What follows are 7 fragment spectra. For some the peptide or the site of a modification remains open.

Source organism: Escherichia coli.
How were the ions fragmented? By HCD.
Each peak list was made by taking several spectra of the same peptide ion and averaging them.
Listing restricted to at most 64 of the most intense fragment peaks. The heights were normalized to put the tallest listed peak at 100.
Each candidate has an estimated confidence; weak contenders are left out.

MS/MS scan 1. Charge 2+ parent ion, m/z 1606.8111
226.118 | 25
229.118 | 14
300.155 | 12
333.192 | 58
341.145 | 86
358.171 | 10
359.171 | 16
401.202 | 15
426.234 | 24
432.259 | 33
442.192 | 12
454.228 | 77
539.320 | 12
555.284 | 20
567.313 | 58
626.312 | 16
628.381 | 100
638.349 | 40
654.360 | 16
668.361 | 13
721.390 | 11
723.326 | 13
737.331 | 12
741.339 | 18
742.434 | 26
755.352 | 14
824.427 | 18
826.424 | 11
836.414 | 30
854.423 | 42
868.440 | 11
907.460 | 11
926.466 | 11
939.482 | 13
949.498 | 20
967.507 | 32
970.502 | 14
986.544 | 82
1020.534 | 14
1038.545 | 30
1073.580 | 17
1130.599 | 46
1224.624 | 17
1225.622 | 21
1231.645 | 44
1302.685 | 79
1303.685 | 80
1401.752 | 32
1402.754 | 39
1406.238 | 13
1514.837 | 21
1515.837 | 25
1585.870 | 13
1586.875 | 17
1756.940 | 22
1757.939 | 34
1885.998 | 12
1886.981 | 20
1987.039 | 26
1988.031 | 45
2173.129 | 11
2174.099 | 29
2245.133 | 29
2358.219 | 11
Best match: VEATPQ[Deamidated]DIIAWTEGN[Deamidated]ALVATGSPFNPVVWK (90%) / VEATPQDIIAWTEGN[Deamidated]ALVATGSPFN[Deamidated]PVVWK (10%)
Positional isomers that this scan does not fully resolve.
Annotation, taking the likeliest candidate:
226.118 | 25 unassigned
229.118 | 14 b2
300.155 | 12 b3
333.192 | 58 y2
341.145 | 86 unassigned
358.171 | 10 unassigned
359.171 | 16 AWT internal
401.202 | 15 b4
426.234 | 24 unassigned
432.259 | 33 y3
442.192 | 12 unassigned
454.228 | 77 unassigned
539.320 | 12 unassigned
555.284 | 20 unassigned
567.313 | 58 unassigned
626.312 | 16 unassigned
628.381 | 100 y5
638.349 | 40 unassigned
654.360 | 16 PFNPVV internal
668.361 | 13 unassigned
721.390 | 11 unassigned
723.326 | 13 unassigned
737.331 | 12 unassigned
741.339 | 18 unassigned
742.434 | 26 y6
755.352 | 14 unassigned
824.427 | 18 unassigned
826.424 | 11 unassigned
836.414 | 30 unassigned
854.423 | 42 unassigned
868.440 | 11 unassigned
907.460 | 11 unassigned
926.466 | 11 unassigned
939.482 | 13 unassigned
949.498 | 20 unassigned
967.507 | 32 unassigned
970.502 | 14 unassigned
986.544 | 82 y8
1020.534 | 14 unassigned
1038.545 | 30 unassigned
1073.580 | 17 y9
1130.599 | 46 y10
1224.624 | 17 unassigned
1225.622 | 21 b11
1231.645 | 44 y11
1302.685 | 79 y12
1303.685 | 80 y12 isotope
1401.752 | 32 y13
1402.754 | 39 y13 isotope
1406.238 | 13 unassigned
1514.837 | 21 y14
1515.837 | 25 y14 isotope
1585.870 | 13 y15
1586.875 | 17 y15 isotope
1756.940 | 22 unassigned
1757.939 | 34 y17
1885.998 | 12 unassigned
1886.981 | 20 y18
1987.039 | 26 unassigned
1988.031 | 45 y19
2173.129 | 11 unassigned
2174.099 | 29 y20
2245.133 | 29 y21
2358.219 | 11 y22

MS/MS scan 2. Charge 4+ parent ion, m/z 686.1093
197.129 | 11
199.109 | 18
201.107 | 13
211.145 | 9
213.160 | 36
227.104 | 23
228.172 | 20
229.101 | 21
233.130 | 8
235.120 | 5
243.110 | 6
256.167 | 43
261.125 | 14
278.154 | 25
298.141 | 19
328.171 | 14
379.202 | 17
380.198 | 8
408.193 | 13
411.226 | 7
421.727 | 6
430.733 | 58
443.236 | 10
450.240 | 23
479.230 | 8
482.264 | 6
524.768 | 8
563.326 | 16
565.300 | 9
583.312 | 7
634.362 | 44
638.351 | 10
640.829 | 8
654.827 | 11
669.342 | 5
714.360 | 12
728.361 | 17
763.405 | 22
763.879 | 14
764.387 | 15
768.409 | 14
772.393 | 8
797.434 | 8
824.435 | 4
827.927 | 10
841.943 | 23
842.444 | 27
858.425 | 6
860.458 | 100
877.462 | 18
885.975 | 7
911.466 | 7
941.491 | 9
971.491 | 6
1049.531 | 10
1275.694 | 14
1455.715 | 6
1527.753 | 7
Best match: VKPMVNQVELHPYFAQPEALATMK (99%)
Annotation:
197.129 | 11 unassigned
199.109 | 18 PE-CO internal
201.107 | 13 PM-CO internal
211.145 | 9 b2-NH3
213.160 | 36 unassigned
227.104 | 23 PE internal
228.172 | 20 b2
229.101 | 21 PM internal
233.130 | 8 unassigned
235.120 | 5 HP internal
243.110 | 6 NQ internal
256.167 | 43 ALA internal
261.125 | 14 y2-NH3
278.154 | 25 y2
298.141 | 19 PEA internal
328.171 | 14 PMV internal
379.202 | 17 y3
380.198 | 8 ELH internal
408.193 | 13 PYF internal
411.226 | 7 PEAL internal
421.727 | 6 y8-H2O++
430.733 | 58 y8++
443.236 | 10 unassigned
450.240 | 23 y4
479.230 | 8 PYFA internal
482.264 | 6 PEALA internal
524.768 | 8 unassigned
563.326 | 16 y5
565.300 | 9 unassigned
583.312 | 7 PEALAT internal
634.362 | 44 y6
638.351 | 10 b11++
640.829 | 8 unassigned
654.827 | 11 unassigned
669.342 | 5 PMVNQV internal
714.360 | 12 unassigned
728.361 | 17 unassigned
763.405 | 22 y7
763.879 | 14 unassigned
764.387 | 15 unassigned
768.409 | 14 b13++
772.393 | 8 unassigned
797.434 | 8 b7
824.435 | 4 unassigned
827.927 | 10 unassigned
841.943 | 23 b14++
842.444 | 27 y8-H2O
858.425 | 6 unassigned
860.458 | 100 y8
877.462 | 18 b15++
885.975 | 7 unassigned
911.466 | 7 unassigned
941.491 | 9 b16++
971.491 | 6 y9-NH3
1049.531 | 10 unassigned
1275.694 | 14 b11
1455.715 | 6 unassigned
1527.753 | 7 unassigned

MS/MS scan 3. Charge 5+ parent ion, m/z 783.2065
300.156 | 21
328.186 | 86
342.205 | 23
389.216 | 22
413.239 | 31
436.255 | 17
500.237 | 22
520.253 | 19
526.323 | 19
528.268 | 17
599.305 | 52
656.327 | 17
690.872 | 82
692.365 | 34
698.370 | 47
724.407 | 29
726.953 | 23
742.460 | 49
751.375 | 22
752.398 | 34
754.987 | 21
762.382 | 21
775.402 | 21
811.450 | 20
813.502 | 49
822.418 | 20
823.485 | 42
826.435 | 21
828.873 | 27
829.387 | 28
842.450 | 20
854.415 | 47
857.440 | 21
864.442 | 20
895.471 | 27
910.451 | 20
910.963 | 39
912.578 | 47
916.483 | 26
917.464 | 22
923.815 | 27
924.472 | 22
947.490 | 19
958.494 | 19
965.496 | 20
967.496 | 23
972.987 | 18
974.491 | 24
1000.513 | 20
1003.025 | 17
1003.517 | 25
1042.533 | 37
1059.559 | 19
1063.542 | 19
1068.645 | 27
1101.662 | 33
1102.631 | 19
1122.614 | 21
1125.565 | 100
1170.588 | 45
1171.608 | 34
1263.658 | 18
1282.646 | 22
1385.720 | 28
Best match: VADELAVITC[Carbamidomethyl]APFVTAPNKFEALATC[Carbamidomethyl]DALVQAHGALK (90%)
Annotation:
300.156 | 21 DAL internal
328.186 | 86 unassigned
342.205 | 23 unassigned
389.216 | 22 unassigned
413.239 | 31 ELAV internal
436.255 | 17 unassigned
500.237 | 22 unassigned
520.253 | 19 unassigned
526.323 | 19 unassigned
528.268 | 17 b5
599.305 | 52 b6
656.327 | 17 unassigned
690.872 | 82 unassigned
692.365 | 34 y13++
698.370 | 47 b7
724.407 | 29 y7
726.953 | 23 unassigned
742.460 | 49 unassigned
751.375 | 22 unassigned
752.398 | 34 unassigned
754.987 | 21 unassigned
762.382 | 21 unassigned
775.402 | 21 y15-H2O++
811.450 | 20 b8
813.502 | 49 unassigned
822.418 | 20 unassigned
823.485 | 42 y8
826.435 | 21 unassigned
828.873 | 27 unassigned
829.387 | 28 unassigned
842.450 | 20 y24+++
854.415 | 47 unassigned
857.440 | 21 unassigned
864.442 | 20 unassigned
895.471 | 27 unassigned
910.451 | 20 unassigned
910.963 | 39 unassigned
912.578 | 47 unassigned
916.483 | 26 unassigned
917.464 | 22 unassigned
923.815 | 27 y26+++
924.472 | 22 unassigned
947.490 | 19 y27+++
958.494 | 19 unassigned
965.496 | 20 unassigned
967.496 | 23 unassigned
972.987 | 18 unassigned
974.491 | 24 unassigned
1000.513 | 20 unassigned
1003.025 | 17 unassigned
1003.517 | 25 unassigned
1042.533 | 37 unassigned
1059.559 | 19 unassigned
1063.542 | 19 unassigned
1068.645 | 27 unassigned
1101.662 | 33 unassigned
1102.631 | 19 unassigned
1122.614 | 21 y11
1125.565 | 100 b11-H2O
1170.588 | 45 unassigned
1171.608 | 34 unassigned
1263.658 | 18 unassigned
1282.646 | 22 y12
1385.720 | 28 unassigned

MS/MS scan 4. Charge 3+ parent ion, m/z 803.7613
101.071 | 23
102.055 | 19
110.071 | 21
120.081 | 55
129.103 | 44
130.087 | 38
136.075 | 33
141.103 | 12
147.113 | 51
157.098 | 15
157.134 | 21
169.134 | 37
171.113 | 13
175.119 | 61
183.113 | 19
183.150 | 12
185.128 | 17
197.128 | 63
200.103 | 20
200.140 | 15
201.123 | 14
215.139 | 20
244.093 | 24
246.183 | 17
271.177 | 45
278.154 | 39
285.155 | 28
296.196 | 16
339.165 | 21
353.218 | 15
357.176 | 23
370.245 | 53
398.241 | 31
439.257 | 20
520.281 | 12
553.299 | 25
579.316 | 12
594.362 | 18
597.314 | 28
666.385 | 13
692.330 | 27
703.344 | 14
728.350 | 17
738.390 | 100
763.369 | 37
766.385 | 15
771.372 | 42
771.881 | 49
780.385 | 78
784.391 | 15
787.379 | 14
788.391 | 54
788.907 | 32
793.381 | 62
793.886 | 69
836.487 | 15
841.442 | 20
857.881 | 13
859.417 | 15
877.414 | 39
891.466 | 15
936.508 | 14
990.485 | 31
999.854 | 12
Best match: VGAGLPVIENLQN[Deamidated]LLNAGDELMK (55%) / VGAGLPVIEN[Deamidated]LQNLLNAGDELMK (45%)
Positional isomers that this scan does not fully resolve.
Annotation, taking the likeliest candidate:
101.071 | 23 immonium Q
102.055 | 19 immonium E
110.071 | 21 unassigned
120.081 | 55 unassigned
129.103 | 44 a2
130.087 | 38 y1-NH3
136.075 | 33 unassigned
141.103 | 12 unassigned
147.113 | 51 y1
157.098 | 15 b2
157.134 | 21 unassigned
169.134 | 37 unassigned
171.113 | 13 unassigned
175.119 | 61 unassigned
183.113 | 19 unassigned
183.150 | 12 unassigned
185.128 | 17 unassigned
197.128 | 63 unassigned
200.103 | 20 unassigned
200.140 | 15 a3
201.123 | 14 unassigned
215.139 | 20 unassigned
244.093 | 24 AGD internal
246.183 | 17 unassigned
271.177 | 45 unassigned
278.154 | 39 y2
285.155 | 28 b4
296.196 | 16 unassigned
339.165 | 21 IEN-H2O internal
353.218 | 15 unassigned
357.176 | 23 IEN internal
370.245 | 53 a5
398.241 | 31 b5
439.257 | 20 PVIE internal
520.281 | 12 y4
553.299 | 25 PVIEN internal
579.316 | 12 unassigned
594.362 | 18 b7
597.314 | 28 unassigned
666.385 | 13 PVIENL internal
692.330 | 27 y6
703.344 | 14 unassigned
728.350 | 17 unassigned
738.390 | 100 unassigned
763.369 | 37 y7
766.385 | 15 unassigned
771.372 | 42 unassigned
771.881 | 49 unassigned
780.385 | 78 unassigned
784.391 | 15 unassigned
787.379 | 14 unassigned
788.391 | 54 unassigned
788.907 | 32 unassigned
793.381 | 62 unassigned
793.886 | 69 unassigned
836.487 | 15 b9
841.442 | 20 unassigned
857.881 | 13 unassigned
859.417 | 15 unassigned
877.414 | 39 y8
891.466 | 15 unassigned
936.508 | 14 unassigned
990.485 | 31 y9
999.854 | 12 unassigned

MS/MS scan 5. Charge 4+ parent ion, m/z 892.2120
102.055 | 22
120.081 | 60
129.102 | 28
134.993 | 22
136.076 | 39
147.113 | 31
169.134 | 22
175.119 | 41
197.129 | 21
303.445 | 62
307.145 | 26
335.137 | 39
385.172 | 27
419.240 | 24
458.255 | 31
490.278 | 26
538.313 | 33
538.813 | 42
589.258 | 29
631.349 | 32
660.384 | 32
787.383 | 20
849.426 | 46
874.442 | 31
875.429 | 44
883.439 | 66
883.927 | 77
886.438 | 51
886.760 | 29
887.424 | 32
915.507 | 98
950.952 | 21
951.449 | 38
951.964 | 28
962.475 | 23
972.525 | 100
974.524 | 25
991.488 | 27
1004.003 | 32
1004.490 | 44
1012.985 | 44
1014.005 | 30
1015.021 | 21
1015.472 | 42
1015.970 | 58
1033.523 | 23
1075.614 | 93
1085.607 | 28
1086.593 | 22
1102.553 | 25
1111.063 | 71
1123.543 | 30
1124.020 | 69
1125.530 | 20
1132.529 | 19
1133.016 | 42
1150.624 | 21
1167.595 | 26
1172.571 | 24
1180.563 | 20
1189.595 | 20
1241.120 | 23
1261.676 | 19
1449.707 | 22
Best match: VFIEHNDNFRLPTNPETPVIM[Oxidation]IGPGTGIAPFR (90%)
Annotation:
102.055 | 22 immonium E
120.081 | 60 immonium F
129.102 | 28 unassigned
134.993 | 22 unassigned
136.076 | 39 unassigned
147.113 | 31 unassigned
169.134 | 22 unassigned
175.119 | 41 y1
197.129 | 21 unassigned
303.445 | 62 unassigned
307.145 | 26 unassigned
335.137 | 39 unassigned
385.172 | 27 unassigned
419.240 | 24 y3
458.255 | 31 y9++
490.278 | 26 y4
538.313 | 33 unassigned
538.813 | 42 unassigned
589.258 | 29 unassigned
631.349 | 32 unassigned
660.384 | 32 y6
787.383 | 20 unassigned
849.426 | 46 b14++
874.442 | 31 unassigned
875.429 | 44 unassigned
883.439 | 66 unassigned
883.927 | 77 unassigned
886.438 | 51 unassigned
886.760 | 29 unassigned
887.424 | 32 unassigned
915.507 | 98 y9
950.952 | 21 unassigned
951.449 | 38 unassigned
951.964 | 28 unassigned
962.475 | 23 b16++
972.525 | 100 y10
974.524 | 25 unassigned
991.488 | 27 unassigned
1004.003 | 32 b17-H2O++
1004.490 | 44 b17-NH3++
1012.985 | 44 b17++
1014.005 | 30 unassigned
1015.021 | 21 unassigned
1015.472 | 42 unassigned
1015.970 | 58 unassigned
1033.523 | 23 unassigned
1075.614 | 93 unassigned
1085.607 | 28 y11
1086.593 | 22 y11 isotope
1102.553 | 25 b19-NH3++
1111.063 | 71 b19++
1123.543 | 30 unassigned
1124.020 | 69 unassigned
1125.530 | 20 unassigned
1132.529 | 19 unassigned
1133.016 | 42 unassigned
1150.624 | 21 unassigned
1167.595 | 26 b20++
1172.571 | 24 unassigned
1180.563 | 20 unassigned
1189.595 | 20 unassigned
1241.120 | 23 b21++
1261.676 | 19 unassigned
1449.707 | 22 unassigned

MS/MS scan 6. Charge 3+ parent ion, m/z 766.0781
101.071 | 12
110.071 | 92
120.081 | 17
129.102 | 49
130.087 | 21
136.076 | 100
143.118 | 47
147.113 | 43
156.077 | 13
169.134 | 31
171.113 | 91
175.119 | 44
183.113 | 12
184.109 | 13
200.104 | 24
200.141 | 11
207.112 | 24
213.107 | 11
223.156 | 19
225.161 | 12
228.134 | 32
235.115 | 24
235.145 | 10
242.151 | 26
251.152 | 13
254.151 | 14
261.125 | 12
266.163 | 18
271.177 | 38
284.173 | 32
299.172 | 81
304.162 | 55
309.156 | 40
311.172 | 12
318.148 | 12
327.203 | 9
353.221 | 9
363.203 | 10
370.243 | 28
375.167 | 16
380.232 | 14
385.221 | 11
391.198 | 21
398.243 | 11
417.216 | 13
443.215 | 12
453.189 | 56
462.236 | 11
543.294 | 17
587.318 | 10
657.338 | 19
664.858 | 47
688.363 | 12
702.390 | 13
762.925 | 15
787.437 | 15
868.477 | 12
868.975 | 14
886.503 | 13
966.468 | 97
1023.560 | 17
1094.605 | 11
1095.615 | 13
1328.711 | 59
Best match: VAAGVYPNPVPHAHVVTTTTHK (99%)
Annotation:
101.071 | 12 unassigned
110.071 | 92 immonium H
120.081 | 17 unassigned
129.102 | 49 y1-H2O
130.087 | 21 y1-NH3
136.076 | 100 immonium Y
143.118 | 47 a2
147.113 | 43 y1
156.077 | 13 unassigned
169.134 | 31 unassigned
171.113 | 91 b2
175.119 | 44 unassigned
183.113 | 12 unassigned
184.109 | 13 y3-H2O++
200.104 | 24 AAG internal
200.141 | 11 unassigned
207.112 | 24 unassigned
213.107 | 11 unassigned
223.156 | 19 unassigned
225.161 | 12 unassigned
228.134 | 32 AGV internal
235.115 | 24 PH internal
235.145 | 10 unassigned
242.151 | 26 b3
251.152 | 13 unassigned
254.151 | 14 unassigned
261.125 | 12 YP internal
266.163 | 18 y2-H2O
271.177 | 38 a4
284.173 | 32 y2
299.172 | 81 b4
304.162 | 55 unassigned
309.156 | 40 PNP internal
311.172 | 12 NPV internal
318.148 | 12 unassigned
327.203 | 9 unassigned
353.221 | 9 unassigned
363.203 | 10 unassigned
370.243 | 28 a5
375.167 | 16 YPN internal
380.232 | 14 b5-H2O
385.221 | 11 y3
391.198 | 21 AGVY internal
398.243 | 11 b5
417.216 | 13 GVYP internal
443.215 | 12 PHAH internal
453.189 | 56 unassigned
462.236 | 11 unassigned
543.294 | 17 b6-H2O
587.318 | 10 y5
657.338 | 19 unassigned
664.858 | 47 y12++
688.363 | 12 y6
702.390 | 13 unassigned
762.925 | 15 y14++
787.437 | 15 y7
868.477 | 12 y16++
868.975 | 14 y16++ isotope
886.503 | 13 y8
966.468 | 97 unassigned
1023.560 | 17 y9
1094.605 | 11 y10
1095.615 | 13 y10 isotope
1328.711 | 59 y12

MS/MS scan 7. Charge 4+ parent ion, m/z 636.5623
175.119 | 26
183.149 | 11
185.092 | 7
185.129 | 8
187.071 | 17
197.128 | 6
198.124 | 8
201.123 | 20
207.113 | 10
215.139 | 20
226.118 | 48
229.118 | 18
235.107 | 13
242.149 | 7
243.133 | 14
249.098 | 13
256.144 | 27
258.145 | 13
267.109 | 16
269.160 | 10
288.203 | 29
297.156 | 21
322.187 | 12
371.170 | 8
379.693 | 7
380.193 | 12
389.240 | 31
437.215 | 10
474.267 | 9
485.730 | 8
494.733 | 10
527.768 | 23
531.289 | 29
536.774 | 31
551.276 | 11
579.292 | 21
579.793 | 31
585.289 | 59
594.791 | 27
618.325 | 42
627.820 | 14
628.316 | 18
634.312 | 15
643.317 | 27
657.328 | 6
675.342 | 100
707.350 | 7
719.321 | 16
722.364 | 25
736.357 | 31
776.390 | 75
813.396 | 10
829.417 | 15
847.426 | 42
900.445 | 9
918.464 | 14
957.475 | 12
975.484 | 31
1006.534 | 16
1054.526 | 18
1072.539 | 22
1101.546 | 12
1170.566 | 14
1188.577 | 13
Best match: VETHN[Deamidated]HPTAISPWPGAATGSGGEIR (99%)
Annotation:
175.119 | 26 y1
183.149 | 11 unassigned
185.092 | 7 SP internal
185.129 | 8 AI internal
187.071 | 17 GE internal
197.128 | 6 unassigned
198.124 | 8 unassigned
201.123 | 20 a2
207.113 | 10 unassigned
215.139 | 20 EI-CO internal
226.118 | 48 PGA internal
229.118 | 18 b2
235.107 | 13 unassigned
242.149 | 7 unassigned
243.133 | 14 EI internal
249.098 | 13 unassigned
256.144 | 27 unassigned
258.145 | 13 unassigned
267.109 | 16 unassigned
269.160 | 10 unassigned
288.203 | 29 y2
297.156 | 21 PGAA internal
322.187 | 12 unassigned
371.170 | 8 SPW internal
379.693 | 7 y8-H2O++
380.193 | 12 unassigned
389.240 | 31 unassigned
437.215 | 10 unassigned
474.267 | 9 y4
485.730 | 8 b9-H2O++
494.733 | 10 b9++
527.768 | 23 y12-H2O++
531.289 | 29 y5
536.774 | 31 y12++
551.276 | 11 b10++
579.292 | 21 unassigned
579.793 | 31 unassigned
585.289 | 59 unassigned
594.791 | 27 b11++
618.325 | 42 y6
627.820 | 14 unassigned
628.316 | 18 unassigned
634.312 | 15 b12-H2O++
643.317 | 27 b12++
657.328 | 6 y7-H2O
675.342 | 100 y7
707.350 | 7 unassigned
719.321 | 16 b6
722.364 | 25 unassigned
736.357 | 31 b13++
776.390 | 75 y8
813.396 | 10 b15++
829.417 | 15 y9-H2O
847.426 | 42 y9
900.445 | 9 y10-H2O
918.464 | 14 y10
957.475 | 12 y11-H2O
975.484 | 31 y11
1006.534 | 16 unassigned
1054.526 | 18 y12-H2O
1072.539 | 22 y12
1101.546 | 12 b10
1170.566 | 14 b11-H2O
1188.577 | 13 b11